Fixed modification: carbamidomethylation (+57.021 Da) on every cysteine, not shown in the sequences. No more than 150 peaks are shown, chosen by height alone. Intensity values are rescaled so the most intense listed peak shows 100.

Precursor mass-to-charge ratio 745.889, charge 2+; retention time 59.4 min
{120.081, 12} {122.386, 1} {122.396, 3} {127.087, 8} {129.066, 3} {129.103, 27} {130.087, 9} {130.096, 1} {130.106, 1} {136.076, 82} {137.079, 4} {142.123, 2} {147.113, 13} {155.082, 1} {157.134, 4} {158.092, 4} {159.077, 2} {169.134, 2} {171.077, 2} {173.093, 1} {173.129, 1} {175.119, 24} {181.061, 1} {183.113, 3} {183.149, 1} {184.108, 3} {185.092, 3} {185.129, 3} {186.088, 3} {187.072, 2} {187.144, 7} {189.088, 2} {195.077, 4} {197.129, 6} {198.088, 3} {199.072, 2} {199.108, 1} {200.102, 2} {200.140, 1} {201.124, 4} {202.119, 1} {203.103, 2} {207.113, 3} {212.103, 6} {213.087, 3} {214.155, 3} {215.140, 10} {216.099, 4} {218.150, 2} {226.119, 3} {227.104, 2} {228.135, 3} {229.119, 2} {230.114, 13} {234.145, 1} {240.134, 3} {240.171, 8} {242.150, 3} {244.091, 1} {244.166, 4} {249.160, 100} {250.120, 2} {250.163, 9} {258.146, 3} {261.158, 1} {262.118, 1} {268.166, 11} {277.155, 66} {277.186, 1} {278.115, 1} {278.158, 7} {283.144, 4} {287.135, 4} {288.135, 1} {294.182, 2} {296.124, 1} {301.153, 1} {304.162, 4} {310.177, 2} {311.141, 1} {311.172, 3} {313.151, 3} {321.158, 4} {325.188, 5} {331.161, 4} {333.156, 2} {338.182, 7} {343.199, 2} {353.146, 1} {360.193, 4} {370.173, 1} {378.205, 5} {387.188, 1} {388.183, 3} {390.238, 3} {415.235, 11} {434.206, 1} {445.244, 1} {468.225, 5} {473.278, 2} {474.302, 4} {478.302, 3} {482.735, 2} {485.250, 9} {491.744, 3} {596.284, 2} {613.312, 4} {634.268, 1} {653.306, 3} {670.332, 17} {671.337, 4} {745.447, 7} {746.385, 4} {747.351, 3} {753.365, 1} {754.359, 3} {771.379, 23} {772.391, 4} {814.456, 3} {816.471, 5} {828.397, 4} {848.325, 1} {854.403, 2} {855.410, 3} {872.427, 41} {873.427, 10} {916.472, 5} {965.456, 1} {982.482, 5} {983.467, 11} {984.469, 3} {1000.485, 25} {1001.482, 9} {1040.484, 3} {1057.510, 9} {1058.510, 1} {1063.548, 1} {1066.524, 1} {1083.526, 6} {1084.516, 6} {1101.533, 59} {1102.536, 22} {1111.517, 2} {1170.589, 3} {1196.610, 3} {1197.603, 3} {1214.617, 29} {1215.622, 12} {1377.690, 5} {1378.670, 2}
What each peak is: immonium F at 120.081 | immonium Y at 136.076 | immonium Y isotope at 137.079 | y1-NH3 at 158.092 | internal TG at 159.077 | y1 at 175.119 | internal TT-H2O at 185.092 | internal GQ at 186.088 | internal IT-CO at 187.144 | internal IT-H2O at 197.129 | internal TQ-CO at 202.119 | internal TT at 203.103 | internal TQ-H2O at 212.103 | internal IT at 215.140 | internal TQ at 230.114 | a2 at 249.160 | a2 isotope at 250.163 | b2 at 277.155 | b2 isotope at 278.158 | internal FY-CO at 283.144 | internal TGQ at 287.135 | internal FY at 311.141 | internal TQT-H2O at 313.151 | y2-NH3 at 321.158 | internal ITQ-H2O at 325.188 | internal TQT at 331.161 | internal GQF at 333.156 | y2 at 338.182 | internal ITQ at 343.199 | internal YIT-H2O at 360.193 | internal YIT at 378.205 | internal QTTG at 388.183 | b3 at 390.238 | internal TGQF at 434.206 | y3-NH3 at 468.225 | b4-H2O at 473.278 | y3 at 485.250 | y8-H2O++ at 491.744 | y4-NH3 at 596.284 | y4 at 613.312 | y5-NH3 at 653.306 | y5 at 670.332 | y5 isotope at 671.337 | y6-H2O at 753.365 | y6-NH3 at 754.359 | y6 at 771.379 | y7 at 872.427 | y7 isotope at 873.427 | y8-H2O at 982.482 | y8-NH3 at 983.467 | y8-NH3 isotope at 984.469 | y8 at 1000.485 | y8 isotope at 1001.482 | y9-H2O at 1083.526 | y9 at 1101.533 | y9 isotope at 1102.536 | y10-H2O at 1196.610 | y10-H2O isotope at 1197.603 | y10 at 1214.617 | y10 isotope at 1215.622 | y11 at 1377.690
Proposed peptides:
#1 IYITQTTGQFYR	99%
Mods: none
Molecular formula: C69H103N17O20
Matched intensity: 72%
Cleavages seen: 11 of 11
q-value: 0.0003
Protein match: Glycosyl transferase, group 2 family protein (TDE_1419, Q73MT8)
Position in protein: 157-168
Protein's organism: Treponema denticola
Measured neutral mass: 1489.763 Da

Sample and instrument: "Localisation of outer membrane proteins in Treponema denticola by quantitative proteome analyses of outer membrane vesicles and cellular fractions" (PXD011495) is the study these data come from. Species: Treponema denticola ATCC 35405. Recorded for this sample: strain: ATCC 35405. Peptides were generated by digestion with trypsin. Instrument: Q Exactive (fragmentation by HCD).